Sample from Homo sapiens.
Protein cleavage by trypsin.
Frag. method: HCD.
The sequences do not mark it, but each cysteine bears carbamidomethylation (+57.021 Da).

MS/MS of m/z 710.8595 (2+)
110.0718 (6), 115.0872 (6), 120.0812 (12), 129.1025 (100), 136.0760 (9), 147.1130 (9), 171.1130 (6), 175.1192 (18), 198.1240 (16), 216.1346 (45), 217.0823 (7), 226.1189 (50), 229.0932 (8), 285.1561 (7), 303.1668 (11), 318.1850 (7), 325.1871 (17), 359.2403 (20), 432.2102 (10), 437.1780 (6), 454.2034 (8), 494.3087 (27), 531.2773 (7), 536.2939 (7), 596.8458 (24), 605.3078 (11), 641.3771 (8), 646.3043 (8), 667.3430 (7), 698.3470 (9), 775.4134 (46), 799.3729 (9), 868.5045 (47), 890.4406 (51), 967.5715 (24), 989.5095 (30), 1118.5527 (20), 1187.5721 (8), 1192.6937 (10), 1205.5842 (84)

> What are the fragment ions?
{"y1 +R": 175.1192, "y3 +LA": 359.2403, "y5 +MD": 605.3078, "y7 +GL": 775.4134, "y8 +D": 890.4406, "y9 +V": 989.5095, "y10 +E": 1118.5527, "y11 +S": 1205.5842, "y12++ +K": 667.3430, "b2 +SK": 216.1346, "b3 +S": 303.1668, "b4 +E": 432.2102, "b5 +V": 531.2773, "b6 +D": 646.3043, "y11-H2O": 1187.5721, "b2-H2O": 198.1240, "b3-H2O": 285.1561, "GL internal": 171.1130, "SE internal": 217.0823}

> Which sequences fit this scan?
  SKSEVDGLMDLAR	0.99

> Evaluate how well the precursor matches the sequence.
The m/z calculates to 710.8587, so the error is +1.2 ppm.

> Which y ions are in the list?
y1, y3, y5, y7, y8, y9, y10, y11 and y12.

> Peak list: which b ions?
b2, b3, b4, b5 and b6.

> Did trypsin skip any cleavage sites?
Count: 1. Location: after K2.